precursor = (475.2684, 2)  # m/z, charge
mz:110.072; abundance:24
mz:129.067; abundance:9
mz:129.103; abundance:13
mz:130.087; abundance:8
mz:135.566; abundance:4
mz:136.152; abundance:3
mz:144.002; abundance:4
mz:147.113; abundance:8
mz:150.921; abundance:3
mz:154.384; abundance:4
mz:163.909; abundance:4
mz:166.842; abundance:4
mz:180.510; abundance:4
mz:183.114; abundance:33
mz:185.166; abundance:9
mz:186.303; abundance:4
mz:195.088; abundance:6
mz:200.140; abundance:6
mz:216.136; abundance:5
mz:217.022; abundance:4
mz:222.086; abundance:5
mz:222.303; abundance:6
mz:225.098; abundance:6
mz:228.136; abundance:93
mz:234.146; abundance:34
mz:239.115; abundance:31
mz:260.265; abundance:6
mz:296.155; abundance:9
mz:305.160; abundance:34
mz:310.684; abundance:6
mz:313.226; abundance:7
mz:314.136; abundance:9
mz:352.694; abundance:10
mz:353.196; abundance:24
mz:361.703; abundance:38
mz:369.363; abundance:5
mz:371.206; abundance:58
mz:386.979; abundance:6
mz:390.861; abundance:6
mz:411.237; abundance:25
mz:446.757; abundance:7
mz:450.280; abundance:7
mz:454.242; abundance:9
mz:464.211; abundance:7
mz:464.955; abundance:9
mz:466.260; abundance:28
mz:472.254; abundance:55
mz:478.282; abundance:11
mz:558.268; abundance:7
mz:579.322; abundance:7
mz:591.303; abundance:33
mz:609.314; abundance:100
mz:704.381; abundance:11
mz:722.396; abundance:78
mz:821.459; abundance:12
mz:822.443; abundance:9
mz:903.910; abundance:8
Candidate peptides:
1. GAVIHTHSK (99%)
Modifications: none
Chemical formula: C41H68N14O12
Error: +8.6 ppm
Cleavages seen: 8 of 8
Source protein: Methylthioribulose-1-phosphate dehydratase (APIP, Q96GX9)
Residues: 111-119
Taxon: Homo sapiens
Neutral mass: 948.522 Da
Annotated peaks: 609.31 = y5, 228.14 = b3, 722.40 = y6, 371.21 = y3, 472.25 = y4, 361.70 = y6^2, 305.16 = y5^2, 234.15 = y2, 591.30 = y5-H2O, 239.12 = int(HT), 466.26 = prec-H2O^2, 411.24 = y7^2, 353.20 = y3-H2O, 110.07 = imm(H), 129.10 = y1-H2O, 821.46 = y7, 704.38 = y6-H2O, 478.28 = b5, 352.69 = y6-H2O^2, 129.07 = b2, 454.24 = y4-H2O, 296.16 = y5-H2O^2, 130.09 = y1-NH3, 147.11 = y1, 446.76 = y8^2, 579.32 = b6, 225.10 = int(HS), 200.14 = a3, 216.14 = y2-H2O

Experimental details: Species of origin: Homo sapiens. Fragmented using HCD.